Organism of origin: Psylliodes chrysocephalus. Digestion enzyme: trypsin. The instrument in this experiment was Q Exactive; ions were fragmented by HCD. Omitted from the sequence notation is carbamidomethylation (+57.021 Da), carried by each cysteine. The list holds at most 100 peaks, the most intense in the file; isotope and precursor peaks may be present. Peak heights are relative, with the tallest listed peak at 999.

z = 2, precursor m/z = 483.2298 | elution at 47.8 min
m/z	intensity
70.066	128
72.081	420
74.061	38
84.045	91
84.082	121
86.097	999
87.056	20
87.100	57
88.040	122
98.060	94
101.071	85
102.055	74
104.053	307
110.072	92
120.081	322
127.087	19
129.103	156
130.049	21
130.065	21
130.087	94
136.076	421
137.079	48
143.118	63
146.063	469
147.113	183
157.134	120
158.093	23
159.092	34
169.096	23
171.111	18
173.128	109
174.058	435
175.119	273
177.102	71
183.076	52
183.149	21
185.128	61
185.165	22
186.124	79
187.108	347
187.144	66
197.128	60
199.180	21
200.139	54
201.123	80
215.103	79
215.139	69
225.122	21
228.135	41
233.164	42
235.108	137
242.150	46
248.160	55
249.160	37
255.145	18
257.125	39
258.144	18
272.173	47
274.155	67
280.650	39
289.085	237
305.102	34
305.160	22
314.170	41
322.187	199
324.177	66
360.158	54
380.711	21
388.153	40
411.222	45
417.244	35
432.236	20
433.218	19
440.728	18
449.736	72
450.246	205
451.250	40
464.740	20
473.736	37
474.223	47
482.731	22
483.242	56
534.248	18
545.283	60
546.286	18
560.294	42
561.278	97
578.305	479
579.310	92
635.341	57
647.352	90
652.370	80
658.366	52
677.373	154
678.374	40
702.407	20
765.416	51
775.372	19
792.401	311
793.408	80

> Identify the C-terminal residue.
Arginine, i.e. R.

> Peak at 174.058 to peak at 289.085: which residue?
The gap amounts to 115.027; the matching residue is aspartate (D) at residue mass 115.027.

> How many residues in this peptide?
7 residues in total.

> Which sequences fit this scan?
[Acetyl]-MDVQQFR
Est. probability: 99%

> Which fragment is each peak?
y4 = 578.31; a1 = 146.06; b1 = 174.06; imm. V = 72.08; internal DV-CO = 187.11; imm. F = 120.08; y6 = 792.40; imm. M = 104.05; y1 = 175.12; b2 = 289.09; y3 = 450.25; y2 = 322.19; y5 = 677.37; imm. D = 88.04; y4-NH3 = 561.28; y4 isotope = 579.31; imm. Q-NH3 = 84.05; imm. Q = 101.07; y6 isotope = 793.41; internal DV = 215.10; internal VQ-CO = 200.14; a3 = 360.16; prec-H2O++ = 474.22; y4-H2O = 560.29; internal VQ = 228.14; y5 isotope = 678.37; y3 isotope = 451.25; b3 = 388.15; internal QQ = 257.13; y1-NH3 = 158.09; y2-NH3 = 305.16; y3-H2O = 432.24; y6-NH3 = 775.37; y3-NH3 = 433.22

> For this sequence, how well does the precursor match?
Since the calculated m/z is 483.2291, the error works out to +1.4 ppm.

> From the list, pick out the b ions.
b1, b2 and b3.